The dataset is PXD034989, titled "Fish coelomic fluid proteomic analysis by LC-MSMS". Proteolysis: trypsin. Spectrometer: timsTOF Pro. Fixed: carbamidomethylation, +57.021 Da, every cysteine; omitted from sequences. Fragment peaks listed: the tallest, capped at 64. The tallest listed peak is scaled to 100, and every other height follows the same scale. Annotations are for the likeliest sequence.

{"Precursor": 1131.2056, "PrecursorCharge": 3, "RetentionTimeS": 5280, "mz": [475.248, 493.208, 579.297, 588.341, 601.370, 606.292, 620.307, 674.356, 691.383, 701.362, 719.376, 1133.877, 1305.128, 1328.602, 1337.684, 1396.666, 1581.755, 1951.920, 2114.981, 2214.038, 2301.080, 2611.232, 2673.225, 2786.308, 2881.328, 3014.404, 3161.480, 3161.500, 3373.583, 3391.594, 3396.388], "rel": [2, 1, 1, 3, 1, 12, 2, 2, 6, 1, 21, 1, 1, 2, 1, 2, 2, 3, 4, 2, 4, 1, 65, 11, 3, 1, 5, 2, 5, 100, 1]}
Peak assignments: 1951.920 -> y16, 2114.981 -> y17, 2214.038 -> y18, 2301.080 -> y19, 2673.225 -> y22, 2786.308 -> y23, 3014.404 -> y25, 3161.500 -> y26, 493.208 -> b4, 606.292 -> b5, 719.376 -> b6, 1328.602 -> y22-NH3^2, 701.362 -> b6-H2O, 691.383 -> a6, 3391.594 -> precursor
Potential peptides:
#1 MVFDLLPM[Oxidation]QSVYPYSVEDKPECISFQPR, 0.90
Formula: C153H231N35O46S3 | Theoretical neutral mass: 3390.5975 Da | Mass error: -0.7 ppm | Observed mass: 3390.595 Da